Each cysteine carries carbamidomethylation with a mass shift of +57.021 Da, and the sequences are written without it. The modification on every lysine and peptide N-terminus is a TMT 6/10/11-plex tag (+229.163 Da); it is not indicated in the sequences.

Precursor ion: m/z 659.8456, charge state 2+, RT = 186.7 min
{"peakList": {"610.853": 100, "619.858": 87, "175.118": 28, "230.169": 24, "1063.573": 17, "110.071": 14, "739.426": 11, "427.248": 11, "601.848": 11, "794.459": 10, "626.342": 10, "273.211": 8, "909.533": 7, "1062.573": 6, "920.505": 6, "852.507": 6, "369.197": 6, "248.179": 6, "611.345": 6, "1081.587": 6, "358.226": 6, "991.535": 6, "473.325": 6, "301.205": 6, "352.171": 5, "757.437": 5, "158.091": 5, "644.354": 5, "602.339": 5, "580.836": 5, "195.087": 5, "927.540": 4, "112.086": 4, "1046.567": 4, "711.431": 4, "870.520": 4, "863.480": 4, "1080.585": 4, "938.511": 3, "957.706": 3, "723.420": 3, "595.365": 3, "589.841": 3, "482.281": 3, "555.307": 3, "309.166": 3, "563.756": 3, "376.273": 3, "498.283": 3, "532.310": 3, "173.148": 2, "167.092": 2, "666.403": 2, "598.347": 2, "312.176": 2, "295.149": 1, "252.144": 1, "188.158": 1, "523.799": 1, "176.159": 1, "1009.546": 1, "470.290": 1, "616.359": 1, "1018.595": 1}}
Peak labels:
110.07  imm. H
112.09  imm. R-17
158.09  y_1-17
167.09  int(GH-28)
175.12  y_1
195.09  int(GH)
230.17  cleaved tag
273.21  a_1
295.15  y_2-17
301.21  b_1
312.18  y_2
352.17  y_3-17
358.23  b_2
369.20  y_3
427.25  b_3-98
482.28  y_4
498.28  b_4-98
523.80  b_10-98^2
555.31  b_5-98
595.37  y_5
610.85  p-98^2
626.34  b_6-98
666.40  y_6
723.42  y_7
739.43  b_7-98
794.46  y_8
852.51  b_8-98
863.48  y_9-98
909.53  b_9-98
920.51  y_10-98
Plausible peptides:
1. AGS[Phospho]AGALIGHR | 0.99
Mods: phosphorylation on S3 | Calculated monoisotopic mass: 1317.6757 Da | Error: +0.7 ppm | Bond coverage: 10 of 10 | Protein match: Uncharacterized protein (CHLRE_01g034500v5, A0A2K3E742) | Position in protein: 3500-3510 | Taxon: Chlamydomonas reinhardtii | Precursor neutral mass: 1317.677 Da

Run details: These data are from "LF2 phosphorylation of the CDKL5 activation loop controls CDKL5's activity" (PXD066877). Sample organism: Chlamydomonas reinhardtii. Sample details: method: TMT 6-plex, Q Exactive Plus. Proteolytic enzyme: trypsin. Dissociation method: HCD.